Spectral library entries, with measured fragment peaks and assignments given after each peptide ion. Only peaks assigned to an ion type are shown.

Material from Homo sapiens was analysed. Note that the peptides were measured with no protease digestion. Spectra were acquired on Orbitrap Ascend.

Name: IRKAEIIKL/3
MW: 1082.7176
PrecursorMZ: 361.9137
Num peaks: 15
132.1019 247 y1
226.1607 92 b4-H2O++
253.1663 137 b2-NH3
260.1972 326 y2
373.2813 95 y3
398.2872 121 b3
469.3274 198 b4
476.8198 109 b8++
598.3669 543 b5
683.4593 999 a6
711.4526 983 b6
796.5397 986 a7
824.5362 418 b7
970.6408 841 y8
1083.7189 642 p
Confidence: 0.98

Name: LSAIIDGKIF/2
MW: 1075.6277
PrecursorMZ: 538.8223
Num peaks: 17
120.0808 748 immonium F
166.0867 296 y1
173.1279 173 a2
183.1133 333 b2-H2O
201.1241 211 b2
254.1500 632 b3-H2O
279.1712 130 y2
357.2501 349 a4
385.2455 144 b4
414.2354 329 internal-IDGK
464.2869 262 y4
579.3172 256 y5
692.3975 999 y6
805.4786 224 y7
876.5145 230 y8
911.5555 224 b9
963.5541 354 y9
Confidence: 0.99

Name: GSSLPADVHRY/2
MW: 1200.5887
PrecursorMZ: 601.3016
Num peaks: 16
110.0713 20 immonium H
136.0760 20 immonium Y
214.0822 89 b3-H2O
317.1820 16 a4
327.1668 42 b4-H2O
338.1819 17 y2
345.1771 10 b4
475.2410 17 y3
529.2754 13 y9++
574.3107 36 y4
689.3370 37 y5
760.3746 40 y6
840.3994 13 y7-NH3
857.4272 999 y7
970.5072 28 y8
1201.5939 139 p
Confidence: 0.99